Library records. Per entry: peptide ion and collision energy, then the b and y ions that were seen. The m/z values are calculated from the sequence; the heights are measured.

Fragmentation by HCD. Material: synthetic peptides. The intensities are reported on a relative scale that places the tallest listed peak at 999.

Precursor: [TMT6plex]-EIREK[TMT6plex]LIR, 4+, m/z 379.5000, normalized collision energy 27
175.119=80 y1
288.203=30 y2
314.703=20 b3++
359.213=340 b1
372.238=30 b5+++
386.262=999 y7+++
401.287=40 y3
409.932=80 b6+++
444.297=130 y5++
447.627=120 b7+++
472.297=50 b2

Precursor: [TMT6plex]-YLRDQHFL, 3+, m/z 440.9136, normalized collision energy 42
132.102=70 y1
279.170=60 y2
331.713=150 b3++
389.226=999 b4++
393.234=290 b1
453.256=320 b5++
506.318=140 b2
521.785=70 b6++
662.419=20 b3
777.446=110 b4
905.504=90 b5

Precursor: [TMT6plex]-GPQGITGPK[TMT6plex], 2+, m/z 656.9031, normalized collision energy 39
287.192=679 b1
316.202=40 y4++
376.276=270 y1
384.244=80 b2
473.328=679 y2
512.303=340 b3
513.811=60 y8++
530.350=799 y3
569.324=599 b4
631.398=999 y4
682.409=549 b5
744.482=160 y5
783.456=360 b6
801.503=390 y6
840.478=280 b7
929.562=70 y7
1026.615=310 y8

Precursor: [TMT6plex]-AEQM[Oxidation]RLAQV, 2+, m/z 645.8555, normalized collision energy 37
118.086=74 y1
246.145=407 y2
301.207=851 b1
317.182=148 y3
430.250=999 b2
431.234=259 y7++
487.768=74 b6++
523.287=148 b7++
558.308=888 b3
586.367=370 y5
587.316=296 b8++
705.344=74 b4
861.445=37 b5

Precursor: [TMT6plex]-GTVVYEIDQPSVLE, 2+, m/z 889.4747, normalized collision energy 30
148.060=60 y1
261.145=250 y2
360.213=40 y3
388.239=40 b2
487.308=190 b3
544.298=569 y5
586.376=669 b4
749.440=400 b5
878.482=999 b6
991.566=440 b7
1106.593=529 b8
1234.652=769 b9
1418.736=30 b11
1517.805=10 b12

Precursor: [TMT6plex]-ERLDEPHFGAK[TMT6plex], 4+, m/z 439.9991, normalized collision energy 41
258.161=100 b2++
314.703=10 b3++
359.213=30 b1
369.531=10 b7+++
372.216=999 b4++
376.276=180 y1
394.734=10 y5++
436.737=270 b5++
447.313=140 y2
485.264=250 b6++
504.334=470 y3
515.314=20 b2
553.793=50 b7++
628.398=10 b3
651.403=140 y4
743.425=60 b4
872.468=30 b5
969.520=10 b6

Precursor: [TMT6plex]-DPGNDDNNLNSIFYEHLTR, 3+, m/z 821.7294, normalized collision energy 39
175.119=190 y1
263.658=70 y4++
276.167=130 y2
345.197=999 b1
389.251=120 y3
442.250=70 b2
483.246=30 y7++
499.271=250 b3
526.310=380 y4
613.314=280 b4
655.352=200 y5
728.341=250 b5
818.416=340 y6
843.368=320 b6
957.411=240 b7
965.484=559 y7
1071.454=280 b8
1078.568=130 y8
1165.600=200 y9
1184.538=30 b9
1279.643=220 y10
1392.727=40 y11

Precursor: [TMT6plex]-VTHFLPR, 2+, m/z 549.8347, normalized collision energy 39
175.119=999 y1
272.172=430 y2
329.239=270 b1
335.195=40 y5++
357.710=190 b4++
385.256=60 y3
430.286=220 b2
532.324=150 y4
567.345=639 b3
669.383=170 y5
714.414=410 b4
770.431=320 y6
827.498=200 b5

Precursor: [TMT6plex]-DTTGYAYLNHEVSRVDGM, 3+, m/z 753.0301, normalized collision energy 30
150.058=105 y1
345.197=263 b1
515.243=368 y9++
547.292=53 b3
572.264=158 y10++
577.276=53 y5
604.314=368 b4
628.806=53 y11++
664.308=210 y6
683.335=158 b10++
710.338=53 y12++
745.856=53 y13++
747.857=263 b11++
763.377=526 y7
767.377=421 b5
838.414=999 b6
892.419=526 y8
1001.478=526 b7
1029.478=263 y9
1114.562=210 b8
1143.521=315 y10
1228.605=158 b9
1256.605=105 y11

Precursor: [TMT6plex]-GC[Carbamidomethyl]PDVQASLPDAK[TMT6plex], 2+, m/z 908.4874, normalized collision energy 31
287.192=50 b1
376.276=310 y1
447.222=370 b2
447.313=999 y2
659.302=509 b4
659.393=759 y4
758.370=190 b5
772.477=130 y5
859.509=160 y6
886.429=330 b6
930.546=210 y7
957.466=210 b7
1044.498=210 b8
1058.604=210 y8
1369.662=739 b11
1440.699=50 b12

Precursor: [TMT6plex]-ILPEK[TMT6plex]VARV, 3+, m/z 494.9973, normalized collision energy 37
343.254=529 b1
345.224=59 y3
401.279=235 y5++
456.338=588 b2
514.327=646 y7++
520.349=999 b5++
569.884=529 b6++
570.869=705 y8++
605.402=470 b7++
682.434=118 b4
1027.646=118 y7

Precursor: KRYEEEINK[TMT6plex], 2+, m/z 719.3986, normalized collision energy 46
376.276=999 y1
577.309=110 b4
603.403=290 y3
706.352=60 b5
732.445=240 y4
835.394=20 b6
861.488=220 y5

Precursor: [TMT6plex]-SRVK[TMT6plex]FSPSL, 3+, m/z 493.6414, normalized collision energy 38
132.102=353 y1
219.134=353 y2
237.155=294 b2++
316.187=999 y3
317.202=118 b1
403.219=176 y4
465.318=118 b4++
473.303=59 b2
503.810=118 y7++
538.853=118 b5++
572.372=118 b3
581.861=176 y8++
582.369=294 b6++
674.411=118 b8++
1006.613=59 y7

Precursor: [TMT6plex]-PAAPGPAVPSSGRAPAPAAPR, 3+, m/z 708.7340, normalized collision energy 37
172.108=30 y3++
175.119=390 y1
256.153=60 y5++
272.172=260 y2
327.223=40 b1
340.198=40 y7++
343.209=80 y3
398.260=899 b2
414.246=20 y4
469.297=999 b3
482.278=40 y10++
511.299=180 y5
566.350=30 b4
582.336=60 y6
617.836=220 y13++
623.371=879 b5
667.370=50 y14++
679.389=440 y7
687.888=40 b13++
723.407=20 b14++
750.426=290 y8
751.415=200 y16++
779.926=80 y17++
791.461=390 b7
828.452=649 y18++
855.978=30 b17++
863.971=170 y19++
890.530=170 b8
899.490=80 y20++
927.015=40 b19++
1234.665=150 y13
1542.859=40 b15
1613.896=30 b16
1655.898=50 y18